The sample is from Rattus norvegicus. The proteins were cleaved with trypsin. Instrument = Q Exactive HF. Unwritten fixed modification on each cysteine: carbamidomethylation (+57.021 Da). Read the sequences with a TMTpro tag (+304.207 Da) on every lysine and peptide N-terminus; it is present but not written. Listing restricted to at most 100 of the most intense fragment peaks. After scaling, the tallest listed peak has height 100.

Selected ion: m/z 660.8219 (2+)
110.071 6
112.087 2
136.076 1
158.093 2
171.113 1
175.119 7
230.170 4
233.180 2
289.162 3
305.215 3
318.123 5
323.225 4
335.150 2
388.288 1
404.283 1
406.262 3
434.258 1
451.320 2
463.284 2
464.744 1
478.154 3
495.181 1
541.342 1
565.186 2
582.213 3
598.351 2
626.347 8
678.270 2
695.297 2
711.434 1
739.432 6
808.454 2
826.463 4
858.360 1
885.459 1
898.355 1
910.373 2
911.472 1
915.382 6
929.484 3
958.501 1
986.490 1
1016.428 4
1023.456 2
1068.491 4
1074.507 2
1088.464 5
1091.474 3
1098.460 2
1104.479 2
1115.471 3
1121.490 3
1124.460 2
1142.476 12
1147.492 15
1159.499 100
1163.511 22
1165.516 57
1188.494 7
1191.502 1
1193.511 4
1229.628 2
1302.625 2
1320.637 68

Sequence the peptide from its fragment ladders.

Precursor neutral mass is 1319.629 Da (m/z 660.8219, charge state 2+).

Reading the y ions from the C-terminus, with water plus a proton (19.018) as the start:
y1 175.119: +156.101 = R
y2 335.150: +160.031 = C(+57.02)
y3 495.181: +160.031 = C(+57.02)
y4 582.213: +87.032 = S
y5 695.297: +113.084 = L/I
y6 858.360: +163.063 = Y
y7 915.382: +57.022 = G
Gap between the last y ion and the whole peptide (MH+): 405.25 = T with the terminal +304.21

Reading from the N-terminal end, the b series starts at a proton (1.007):
b1 406.262: +405.255 = T with the terminal +304.21
b2 463.284: +57.022 = G
b3 626.347: +163.063 = Y
b4 739.432: +113.085 = L/I
b5 826.463: +87.031 = S
b6 986.490: +160.027 = C(+57.02)
Last b ion to whole peptide (MH+, less water): 316.14 = possibly C(+57.02) + R (order not shown)

This spectrum was matched to TGYLSCCR, which has a computed mass of 1319.629 Da. The ladders do not distinguish L from I.

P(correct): 0.99
Peak labels: 112.087 is imm R-NH3, 136.076 is imm Y, 158.093 is y1-NH3, 175.119 is y1, 305.215 is cleaved tag, 318.123 is y2-NH3, 335.150 is y2, 406.262 is b1, 463.284 is b2, 478.154 is y3-NH3, 495.181 is y3, 565.186 is y4-NH3, 582.213 is y4, 598.351 is a3, 626.347 is b3, 678.270 is y5-NH3, 695.297 is y5, 711.434 is a4, 739.432 is b4, 808.454 is b5-H2O, 826.463 is b5, 858.360 is y6, 898.355 is y7-NH3, 915.382 is y7, 958.501 is a6, 986.490 is b6, 1320.637 is prec